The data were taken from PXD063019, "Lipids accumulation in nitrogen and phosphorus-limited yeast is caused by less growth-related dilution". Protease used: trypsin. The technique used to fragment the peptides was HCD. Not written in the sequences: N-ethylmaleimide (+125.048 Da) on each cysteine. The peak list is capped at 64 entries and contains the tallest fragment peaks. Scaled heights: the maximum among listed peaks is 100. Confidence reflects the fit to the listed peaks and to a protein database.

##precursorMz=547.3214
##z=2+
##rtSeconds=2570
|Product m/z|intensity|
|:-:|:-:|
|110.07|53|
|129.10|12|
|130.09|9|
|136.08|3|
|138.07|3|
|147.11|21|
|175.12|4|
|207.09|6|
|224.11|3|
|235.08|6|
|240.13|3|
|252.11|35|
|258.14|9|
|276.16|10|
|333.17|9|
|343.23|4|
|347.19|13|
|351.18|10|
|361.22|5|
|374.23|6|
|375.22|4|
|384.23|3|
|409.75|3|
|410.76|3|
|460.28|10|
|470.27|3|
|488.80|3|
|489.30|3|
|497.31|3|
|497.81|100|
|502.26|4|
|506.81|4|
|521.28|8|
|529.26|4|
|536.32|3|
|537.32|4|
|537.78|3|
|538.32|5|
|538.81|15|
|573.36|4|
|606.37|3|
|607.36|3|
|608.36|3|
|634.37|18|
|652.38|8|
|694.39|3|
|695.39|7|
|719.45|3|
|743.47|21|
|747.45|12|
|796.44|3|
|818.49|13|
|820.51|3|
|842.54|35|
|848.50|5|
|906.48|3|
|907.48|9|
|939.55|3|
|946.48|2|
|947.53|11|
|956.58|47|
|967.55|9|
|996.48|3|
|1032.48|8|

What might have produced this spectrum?
HNVGLILAEK (0.99)

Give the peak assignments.
imm H 110.07, y9 956.58, b2 252.11, y8 842.54, y7 743.47, y1 147.11, b6 634.37, parent-NH3++ 538.81, y3 347.19, b8 818.49, b7 747.45, y1-H2O 129.10, b9 947.53, y2 276.16, b3 351.18, y4 460.28, b3-H2O 333.17, y1-NH3 130.09, y2-H2O 258.14, b5 521.28, b7++ 374.23, b2-NH3 235.08, parent-H2O++ 538.32, y5 573.36, a7 719.45, a6 606.37, a2 224.11, internal NVGL 384.23, b8++ 409.75, y9-NH3 939.55

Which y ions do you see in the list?
y1, y2, y3, y4, y5, y7, y8 and y9.

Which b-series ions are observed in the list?
b2, b3, b5, b6, b7, b8 and b9.

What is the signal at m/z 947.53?
m/z 947.53 is b9: the first 9 residues (HNVGLILAE), charge 1+.

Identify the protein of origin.
RHTO0S01e04038g1_1 (RHTO0S_01e04038g, A0A061ADP4, Rhodotorula toruloides), residues 84 to 93; it is shared, with other genes numbering 2.